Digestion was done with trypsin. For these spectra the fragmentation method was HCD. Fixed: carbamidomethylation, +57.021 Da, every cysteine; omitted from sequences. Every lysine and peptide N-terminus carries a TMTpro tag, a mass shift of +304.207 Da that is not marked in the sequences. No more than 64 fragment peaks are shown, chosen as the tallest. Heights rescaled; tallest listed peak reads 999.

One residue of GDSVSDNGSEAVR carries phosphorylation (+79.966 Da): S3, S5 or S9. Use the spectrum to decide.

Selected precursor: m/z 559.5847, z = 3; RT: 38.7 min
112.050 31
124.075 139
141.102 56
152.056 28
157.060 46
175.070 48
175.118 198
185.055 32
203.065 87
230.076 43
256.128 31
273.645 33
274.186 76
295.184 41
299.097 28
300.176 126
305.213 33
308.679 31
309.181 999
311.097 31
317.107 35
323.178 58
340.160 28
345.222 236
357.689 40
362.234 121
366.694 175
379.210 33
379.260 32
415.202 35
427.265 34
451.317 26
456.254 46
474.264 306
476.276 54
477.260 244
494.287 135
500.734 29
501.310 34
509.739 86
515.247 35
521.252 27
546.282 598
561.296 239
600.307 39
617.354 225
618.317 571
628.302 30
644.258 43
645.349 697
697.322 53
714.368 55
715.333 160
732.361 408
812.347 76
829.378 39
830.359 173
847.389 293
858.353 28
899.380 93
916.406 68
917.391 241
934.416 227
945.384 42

The modification must be on S3, not on S5, to fit b(3) at 644.258 and y(9) at 934.416. y(6) at 618.317, y(7) at 732.361 and y(8) at 847.389 will fit S3 but will not fit S9. GDS(ph)VSDNGSEAVR, with S3 as the site.

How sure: firm
Ions assigned: 175.070 is int SD-CO; 175.118 is y(1); 185.055 is int SD-H2O; 203.065 is int SD; 230.076 is int DN; 274.186 is y(2); 299.097 is int SDN-H2O; 305.213 is whole tag; 317.107 is int SDN; 345.222 is y(3); 362.234 is b(1); 456.254 is y(4)-H2O; 474.264 is y(4); 477.260 is b(2); 546.282 is b(3)-H3PO4; 561.296 is y(5); 600.307 is y(6)-H2O; 618.317 is y(6); 644.258 is b(3); 645.349 is b(4)-H3PO4; 715.333 is y(7)-NH3; 732.361 is y(7); 812.347 is b(5)-H2O; 829.378 is y(8)-H2O; 830.359 is b(5); 847.389 is y(8); 916.406 is y(9)-H2O; 917.391 is y(9)-NH3; 934.416 is y(9); 945.384 is b(6)